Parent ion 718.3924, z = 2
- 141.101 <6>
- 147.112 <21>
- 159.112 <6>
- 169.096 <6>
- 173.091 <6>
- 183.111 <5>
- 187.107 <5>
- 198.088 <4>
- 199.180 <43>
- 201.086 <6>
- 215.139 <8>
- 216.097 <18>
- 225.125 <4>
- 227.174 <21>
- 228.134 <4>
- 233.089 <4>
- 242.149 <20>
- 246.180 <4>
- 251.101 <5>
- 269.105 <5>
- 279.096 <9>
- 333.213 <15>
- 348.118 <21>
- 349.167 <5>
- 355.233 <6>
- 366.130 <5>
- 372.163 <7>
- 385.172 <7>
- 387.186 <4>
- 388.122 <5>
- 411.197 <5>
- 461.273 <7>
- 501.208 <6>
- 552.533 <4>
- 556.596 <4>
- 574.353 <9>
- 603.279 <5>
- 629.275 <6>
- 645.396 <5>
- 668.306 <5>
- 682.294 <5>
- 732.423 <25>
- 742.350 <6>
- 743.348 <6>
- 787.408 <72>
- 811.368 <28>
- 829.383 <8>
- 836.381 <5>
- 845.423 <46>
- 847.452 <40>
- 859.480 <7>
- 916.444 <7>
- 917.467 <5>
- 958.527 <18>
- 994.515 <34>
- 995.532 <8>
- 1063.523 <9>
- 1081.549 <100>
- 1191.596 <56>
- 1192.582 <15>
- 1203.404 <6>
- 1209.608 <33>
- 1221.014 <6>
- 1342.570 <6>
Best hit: LLQSFDSALQSVK
Certainty: 99%
Molecular formula: C64H106N16O21
Matched intensity: 57%
Organism: Homo sapiens
Peptide ends: one end was not made by the enzyme
Residues whose order the peaks leave open: none
Identified fragments: {"147.112": "y1", "159.112": "int. SV-CO", "169.096": "int. SV-H2O", "187.107": "int. SV", "198.088": "int. QS-H2O", "199.180": "a2", "216.097": "int. QS", "227.174": "b2", "242.149": "int. LQ", "246.180": "y2", "333.213": "y3", "355.233": "b3", "387.186": "int. DSAL", "461.273": "y4", "574.353": "y5", "645.396": "y6", "732.423": "y7", "847.452": "y8", "994.515": "y9", "1063.523": "y10-H2O", "1081.549": "y10", "1191.596": "y11-H2O", "1192.582": "y11-NH3", "1209.608": "y11"}

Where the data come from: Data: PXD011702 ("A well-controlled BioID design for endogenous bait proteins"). organism=Homo sapiens. Recorded for this sample: strain: HCT116; material: cells; treatment: doxorubicin and biotin; dose: doxorubicin 1 µM; biotin 50 µM; time: 24 h; medium: McCoy's 5A with dialyzed FBS; extract: streptavidin enrichment of biotinylated proteins. The proteins had been digested by trypsin. The spectra were recorded on Q Exactive. Charge deconvolution was applied to those fragments whose charge was readable.